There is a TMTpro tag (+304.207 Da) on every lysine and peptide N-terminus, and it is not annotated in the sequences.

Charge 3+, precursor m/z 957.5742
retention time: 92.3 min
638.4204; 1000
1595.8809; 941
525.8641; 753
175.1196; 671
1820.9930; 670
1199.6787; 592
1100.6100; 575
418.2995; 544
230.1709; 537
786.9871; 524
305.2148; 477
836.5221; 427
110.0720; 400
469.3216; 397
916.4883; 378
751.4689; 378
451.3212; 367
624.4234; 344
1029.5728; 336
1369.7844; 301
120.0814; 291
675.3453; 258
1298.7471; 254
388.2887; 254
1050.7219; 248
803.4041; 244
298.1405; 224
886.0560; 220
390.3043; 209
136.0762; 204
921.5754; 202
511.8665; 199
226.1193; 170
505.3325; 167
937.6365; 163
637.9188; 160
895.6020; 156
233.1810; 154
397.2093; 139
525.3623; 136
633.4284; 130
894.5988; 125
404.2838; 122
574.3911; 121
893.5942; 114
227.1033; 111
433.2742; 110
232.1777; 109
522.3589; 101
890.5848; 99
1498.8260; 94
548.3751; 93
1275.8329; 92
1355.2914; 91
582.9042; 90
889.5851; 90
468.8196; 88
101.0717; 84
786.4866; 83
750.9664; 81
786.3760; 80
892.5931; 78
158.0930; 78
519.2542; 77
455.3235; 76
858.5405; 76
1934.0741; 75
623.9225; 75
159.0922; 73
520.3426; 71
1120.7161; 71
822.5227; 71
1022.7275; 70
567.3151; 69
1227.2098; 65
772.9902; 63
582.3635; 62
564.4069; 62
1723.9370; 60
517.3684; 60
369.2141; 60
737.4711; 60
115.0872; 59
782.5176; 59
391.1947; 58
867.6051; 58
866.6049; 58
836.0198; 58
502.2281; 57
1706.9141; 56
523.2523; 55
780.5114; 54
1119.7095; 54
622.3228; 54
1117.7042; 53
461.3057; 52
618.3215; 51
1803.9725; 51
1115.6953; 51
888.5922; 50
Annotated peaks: y1 (175.1196), y3 (391.1947), y4 (519.2542), y5 (618.3215), y6 (675.3453), y7 (803.4041), y8 (916.4883), y9 (1029.5728), y10 (1100.6100), y11 (1199.6787), y12 (1298.7471), y13 (1369.7844), y14 (1498.8260), y15 (1595.8809), y16 (1723.9370), y17 (1820.9930), y18 (1934.0741), y20^2+ (1227.2098), b1 (418.2995), b2 (505.3325), b3 (937.6365), b3^2+ (469.3216), b4 (1050.7219), b4^2+ (525.8641), b5^2+ (574.3911), b6 (1275.8329), b6^2+ (638.4204), b8^2+ (751.4689), b9^2+ (786.9871), b10^2+ (836.5221), b11^2+ (886.0560), b12^2+ (921.5754), y1-17 (158.0930), y4-17 (502.2281), y7-17 (786.3760), y16-17 (1706.9141), y17-17 (1803.9725), a1 (390.3043), a4 (1022.7275), int(PQ) (226.1193), int(PE) (227.1033), int(PEA) (298.1405), int(PEAV) (397.2093), int(SK) (520.3426), int(PQPEA) (523.2523), int(PEAVVA) (567.3151), int(PQPEAV) (622.3228), int(SKL) (633.4284), Q immonium (101.0717), whole tag (305.2148)
Peptide: ISKLPQPEAVVALLQGVQTDR
Confidence in the match: firm
Mass error: +4.2 ppm | Matched intensity: 68% | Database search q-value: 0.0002 | Protein's organism: Mus musculus | Observed mass: 2869.701 Da | Order not shown by the fragments: T19-D20

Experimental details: Organism of origin: Mus musculus. Proteins were cut into peptides with trypsin. The mass spectrometer used was Orbitrap Exploris 480, with HCD as the fragmentation method.